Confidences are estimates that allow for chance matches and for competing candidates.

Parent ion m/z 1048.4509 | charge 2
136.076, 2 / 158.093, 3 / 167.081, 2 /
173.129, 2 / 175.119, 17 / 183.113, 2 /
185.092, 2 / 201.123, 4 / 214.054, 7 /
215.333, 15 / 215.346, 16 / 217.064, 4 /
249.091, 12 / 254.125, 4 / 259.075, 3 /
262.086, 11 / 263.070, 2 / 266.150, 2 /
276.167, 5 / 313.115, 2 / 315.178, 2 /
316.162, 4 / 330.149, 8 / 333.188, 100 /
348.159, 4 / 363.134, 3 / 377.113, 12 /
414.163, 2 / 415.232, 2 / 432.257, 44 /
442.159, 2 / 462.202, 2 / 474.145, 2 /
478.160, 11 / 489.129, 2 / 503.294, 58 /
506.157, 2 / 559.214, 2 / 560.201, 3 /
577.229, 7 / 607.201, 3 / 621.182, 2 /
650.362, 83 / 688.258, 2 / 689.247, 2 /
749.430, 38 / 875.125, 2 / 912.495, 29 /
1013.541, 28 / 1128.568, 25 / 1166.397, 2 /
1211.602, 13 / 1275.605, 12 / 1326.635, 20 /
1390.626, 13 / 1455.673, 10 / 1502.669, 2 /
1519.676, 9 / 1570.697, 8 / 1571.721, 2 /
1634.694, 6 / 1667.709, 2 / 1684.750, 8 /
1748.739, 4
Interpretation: VTM[Oxidation]NDEDM[Oxidation]DTYVFAVGTR, 0.99
Modified residues: oxidation on M3 and oxidation on M8
Theoretical neutral mass: 2094.8874 Da
Precursor mass error: -0.1 ppm
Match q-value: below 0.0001
Protein match: PAT complex subunit CCDC47 (CCDC47, Q96A33)
Residues: 249-266
Organism: Homo sapiens
Residues whose order the peaks leave open: V1-T2
Interpreted peaks:
136.076, 2 (immonium Y) / 158.093, 3 (y1-NH3) / 167.081, 2 (none) /
173.129, 2 (a2) / 175.119, 17 (y1) / 183.113, 2 (b2-H2O) /
185.092, 2 (none) / 201.123, 4 (b2) / 214.054, 7 (none) /
215.333, 15 (none) / 215.346, 16 (none) / 217.064, 4 (none) /
249.091, 12 (internal TM[Oxidation]) / 254.125, 4 (none) / 259.075, 3 (none) /
262.086, 11 (internal M[Oxidation]N) / 263.070, 2 (internal DM[Oxidation]) / 266.150, 2 (none) /
276.167, 5 (y2) / 313.115, 2 (none) / 315.178, 2 (y3-H2O) /
316.162, 4 (y3-NH3) / 330.149, 8 (b3-H2O) / 333.188, 100 (y3) /
348.159, 4 (b3) / 363.134, 3 (internal TM[Oxidation]N) / 377.113, 12 (internal M[Oxidation]ND) /
414.163, 2 (none) / 415.232, 2 (y4-NH3) / 432.257, 44 (y4) /
442.159, 2 (none) / 462.202, 2 (b4) / 474.145, 2 (internal NDED) /
478.160, 11 (internal TM[Oxidation]ND) / 489.129, 2 (none) / 503.294, 58 (y5) /
506.157, 2 (internal M[Oxidation]NDE) / 559.214, 2 (b5-H2O) / 560.201, 3 (b5-NH3) /
577.229, 7 (b5) / 607.201, 3 (none) / 621.182, 2 (none) /
650.362, 83 (y6) / 688.258, 2 (b6-H2O) / 689.247, 2 (b6-NH3) /
749.430, 38 (y7) / 875.125, 2 (none) / 912.495, 29 (y8) /
1013.541, 28 (y9) / 1128.568, 25 (y10) / 1166.397, 2 (b10-H2O) /
1211.602, 13 (y11-CH4SO) / 1275.605, 12 (y11) / 1326.635, 20 (y12-CH4SO) /
1390.626, 13 (y12) / 1455.673, 10 (y13-CH4SO) / 1502.669, 2 (none) /
1519.676, 9 (y13) / 1570.697, 8 (y14-CH4SO) / 1571.721, 2 (none) /
1634.694, 6 (y14) / 1667.709, 2 (none) / 1684.750, 8 (y15-CH4SO) /
1748.739, 4 (y15)

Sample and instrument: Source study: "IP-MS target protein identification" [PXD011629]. Recorded for this sample: material: SDS-PAGE gel band of immunoprecipitate; treatment: immunoprecipitation with monoclonal antibody; extract: antibody pull-down, in-gel digest. Cleavage enzyme: trypsin. Fragmentation was carried out by HCD.